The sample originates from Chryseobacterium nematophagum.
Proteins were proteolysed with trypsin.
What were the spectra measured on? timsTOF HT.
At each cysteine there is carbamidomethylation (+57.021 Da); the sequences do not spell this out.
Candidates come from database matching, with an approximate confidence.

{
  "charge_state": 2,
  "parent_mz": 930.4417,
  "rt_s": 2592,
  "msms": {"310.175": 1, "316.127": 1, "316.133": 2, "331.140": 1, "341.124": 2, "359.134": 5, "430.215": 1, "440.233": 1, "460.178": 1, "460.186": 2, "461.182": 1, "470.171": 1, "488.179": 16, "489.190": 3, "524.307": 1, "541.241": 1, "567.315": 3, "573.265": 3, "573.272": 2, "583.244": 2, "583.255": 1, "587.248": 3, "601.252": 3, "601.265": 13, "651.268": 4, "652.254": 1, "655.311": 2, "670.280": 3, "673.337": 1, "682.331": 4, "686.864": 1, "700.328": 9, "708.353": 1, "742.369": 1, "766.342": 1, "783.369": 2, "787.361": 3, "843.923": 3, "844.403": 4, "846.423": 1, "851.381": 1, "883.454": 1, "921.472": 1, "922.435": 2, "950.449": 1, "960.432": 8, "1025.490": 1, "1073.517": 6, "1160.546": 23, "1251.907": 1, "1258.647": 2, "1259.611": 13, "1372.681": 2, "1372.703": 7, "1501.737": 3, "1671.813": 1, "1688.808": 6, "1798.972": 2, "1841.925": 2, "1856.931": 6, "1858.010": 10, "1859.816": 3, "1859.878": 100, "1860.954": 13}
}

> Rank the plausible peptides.
GDWEIVSIDYDKQ[Deamidated]YK
Assignment confidence: strong
Competing matches: none in contention

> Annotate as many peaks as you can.
prec = 1859.878; y(9) = 1160.546; b(4) = 488.179; b(5) = 601.265; y(10) = 1259.611; b(6) = 700.328; y(7) = 960.432; y(11) = 1372.703; y(8) = 1073.517; b(3) = 359.134; y(5) = 682.331; y(13) 2+ = 844.403; b(7) = 787.361; a(5) = 573.265; y(4) = 567.315; y(12) = 1501.737; b(3)-H2O = 341.124; y(2) = 310.175; y(12)-H2O 2+ = 742.369; y(11) 2+ = 686.864; a(3) = 331.140; b(5)-H2O = 583.255; b(4)-H2O = 470.171